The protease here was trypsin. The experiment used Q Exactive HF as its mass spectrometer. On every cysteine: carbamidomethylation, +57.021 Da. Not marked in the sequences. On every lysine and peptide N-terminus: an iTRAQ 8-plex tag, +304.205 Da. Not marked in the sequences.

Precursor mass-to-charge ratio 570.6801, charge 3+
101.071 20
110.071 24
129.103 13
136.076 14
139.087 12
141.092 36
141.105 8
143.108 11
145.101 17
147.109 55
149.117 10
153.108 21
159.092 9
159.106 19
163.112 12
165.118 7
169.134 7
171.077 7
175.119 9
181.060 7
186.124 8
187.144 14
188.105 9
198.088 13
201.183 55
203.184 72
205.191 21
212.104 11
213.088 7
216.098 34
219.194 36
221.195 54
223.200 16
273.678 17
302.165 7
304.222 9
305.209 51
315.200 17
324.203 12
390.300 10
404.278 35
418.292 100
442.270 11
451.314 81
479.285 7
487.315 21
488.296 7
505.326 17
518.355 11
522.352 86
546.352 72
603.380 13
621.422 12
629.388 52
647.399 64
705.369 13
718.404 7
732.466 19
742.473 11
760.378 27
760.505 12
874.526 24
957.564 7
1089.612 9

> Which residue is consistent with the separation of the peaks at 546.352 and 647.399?
Gap 101.047: threonine (T), residue mass 101.048.

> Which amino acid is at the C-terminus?
The residue is lysine (K).

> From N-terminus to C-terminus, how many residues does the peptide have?
The peptide has 10 residues.

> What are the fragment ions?
451.31 -> y1+ | 522.35 -> y2+ | 621.42 -> y3+ | 418.29 -> b1+ | 546.35 -> b2+ | 647.40 -> b3+ | 874.53 -> b5+ | 1089.61 -> b7+ | 505.33 -> y2-NH3+ | 629.39 -> b3-H2O+ | 742.47 -> b4-H2O+ | 957.56 -> b6-H2O+ | 390.30 -> a1+ | 518.36 -> a2+ | 101.07 -> immonium Q | 305.21 -> whole tag

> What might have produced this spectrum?
LQTLNTNVAK
Estimated probability: 99%

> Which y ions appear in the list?
y1, y2 and y3.